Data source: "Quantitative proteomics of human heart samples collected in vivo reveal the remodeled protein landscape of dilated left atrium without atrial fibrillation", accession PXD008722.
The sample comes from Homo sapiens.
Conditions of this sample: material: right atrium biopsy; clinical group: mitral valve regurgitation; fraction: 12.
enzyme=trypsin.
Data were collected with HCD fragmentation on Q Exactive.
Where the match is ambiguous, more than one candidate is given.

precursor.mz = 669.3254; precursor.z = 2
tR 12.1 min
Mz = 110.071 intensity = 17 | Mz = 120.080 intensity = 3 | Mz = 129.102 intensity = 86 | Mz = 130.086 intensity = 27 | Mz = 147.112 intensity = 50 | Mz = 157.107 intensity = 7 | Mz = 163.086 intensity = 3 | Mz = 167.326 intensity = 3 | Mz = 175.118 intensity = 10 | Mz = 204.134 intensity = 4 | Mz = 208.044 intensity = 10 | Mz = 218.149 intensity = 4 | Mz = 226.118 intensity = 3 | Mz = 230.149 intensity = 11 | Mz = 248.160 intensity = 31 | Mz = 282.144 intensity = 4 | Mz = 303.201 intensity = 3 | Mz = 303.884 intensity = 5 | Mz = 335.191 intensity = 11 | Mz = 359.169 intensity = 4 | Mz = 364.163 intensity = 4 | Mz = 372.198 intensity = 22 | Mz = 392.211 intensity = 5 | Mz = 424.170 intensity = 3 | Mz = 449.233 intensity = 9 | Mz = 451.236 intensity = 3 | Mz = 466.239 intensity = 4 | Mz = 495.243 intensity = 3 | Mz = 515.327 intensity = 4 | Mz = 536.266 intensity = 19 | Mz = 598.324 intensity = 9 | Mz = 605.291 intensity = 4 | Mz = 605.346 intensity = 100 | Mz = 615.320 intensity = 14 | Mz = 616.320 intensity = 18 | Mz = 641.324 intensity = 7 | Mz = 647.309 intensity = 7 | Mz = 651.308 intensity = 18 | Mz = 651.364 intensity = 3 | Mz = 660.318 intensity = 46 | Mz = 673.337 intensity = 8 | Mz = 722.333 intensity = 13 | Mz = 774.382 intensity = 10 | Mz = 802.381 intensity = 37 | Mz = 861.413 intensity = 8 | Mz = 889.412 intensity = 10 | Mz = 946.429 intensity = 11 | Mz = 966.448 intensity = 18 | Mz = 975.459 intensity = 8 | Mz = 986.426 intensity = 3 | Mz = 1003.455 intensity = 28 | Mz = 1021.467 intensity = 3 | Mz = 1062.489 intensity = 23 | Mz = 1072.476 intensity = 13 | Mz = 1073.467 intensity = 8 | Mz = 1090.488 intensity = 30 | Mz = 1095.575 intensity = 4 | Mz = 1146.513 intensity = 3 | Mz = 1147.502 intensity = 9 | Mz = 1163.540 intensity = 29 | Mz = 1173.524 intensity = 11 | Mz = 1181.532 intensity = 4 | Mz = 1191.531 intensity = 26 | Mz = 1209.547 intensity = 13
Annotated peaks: y1 at 147.112; y2 at 248.160; y3 at 335.191; y4 at 392.211; y5 at 449.233; y6 at 536.266; y8 at 722.333; y10 at 966.448; y12 at 1181.532; b3 at 372.198; b5 at 616.320; b6 at 673.337; b7 at 802.381; b8 at 889.412; b9 at 946.429; b10 at 1003.455; b11 at 1090.488; b12 at 1191.531; y1-H2O at 129.102; y1-NH3 at 130.086; y2-H2O at 230.149; y11-H2O at 1062.489; y12-H2O at 1163.540; b4-H2O at 451.236; b10-NH3 at 986.426; b11-H2O at 1072.476; b11-NH3 at 1073.467; b12-H2O at 1173.524; a7 at 774.382; a8 at 861.413; a10 at 975.459; precursor-H2O++ at 660.318; NPF internal at 359.169; F immonium at 120.080
Candidate peptides: {"RTNPFGESGGSTK": "99%"}
Modifications: none
Formula: C55H88N18O21
Theoretical neutral mass: 1336.6371 Da
Precursor error: -0.7 ppm
Intensity explained: 69%
Bonds covered: 10 of 12
Source protein: DCC-interacting protein 13-alpha (APPL1, Q9UKG1)
Organism: Homo sapiens
Measured neutral mass: 1336.636 Da
Residues the ladder does not order: T2-N3, P4-F5